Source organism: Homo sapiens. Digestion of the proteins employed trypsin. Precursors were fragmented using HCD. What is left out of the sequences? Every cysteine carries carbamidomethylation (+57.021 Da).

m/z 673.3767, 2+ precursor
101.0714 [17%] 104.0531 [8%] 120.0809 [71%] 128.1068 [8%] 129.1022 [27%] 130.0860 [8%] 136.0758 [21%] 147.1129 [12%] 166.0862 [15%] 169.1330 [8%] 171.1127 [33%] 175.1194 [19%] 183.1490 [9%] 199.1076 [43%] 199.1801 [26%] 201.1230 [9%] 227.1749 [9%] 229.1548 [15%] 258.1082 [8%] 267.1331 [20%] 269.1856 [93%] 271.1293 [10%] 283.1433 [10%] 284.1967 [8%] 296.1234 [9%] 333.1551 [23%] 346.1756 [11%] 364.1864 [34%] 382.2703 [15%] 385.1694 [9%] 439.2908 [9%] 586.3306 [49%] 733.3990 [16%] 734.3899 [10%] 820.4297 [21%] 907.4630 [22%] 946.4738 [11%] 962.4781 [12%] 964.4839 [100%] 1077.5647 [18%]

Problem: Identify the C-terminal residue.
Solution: Arginine, i.e. R.

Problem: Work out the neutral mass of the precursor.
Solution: Neutral mass: 1344.739 Da; formula: (m/z − 1.00728) × 2.

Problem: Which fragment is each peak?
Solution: y1 at 175.1194, y6 at 586.3306, y7 at 733.3990, y8 at 820.4297, y9 at 907.4630, y10 at 964.4839, y11 at 1077.5647, b2 at 269.1856, b3 at 382.2703, b4 at 439.2908, y10-18 at 946.4738, a1 at 128.1068, IG internal at 171.1127, LI-28 internal at 199.1801, LS internal at 201.1230, LI internal at 227.1749, LIG internal at 284.1967, imm(F) at 120.0809

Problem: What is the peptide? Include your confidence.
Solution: {"(ac)-ILIGSSFPLSGGR": "99%"}

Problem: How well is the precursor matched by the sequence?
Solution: Error in ppm: -1.0 (calculated m/z 673.3774).

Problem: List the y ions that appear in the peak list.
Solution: y1, y6, y7, y8, y9, y10 and y11.

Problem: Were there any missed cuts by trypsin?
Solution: No site was missed.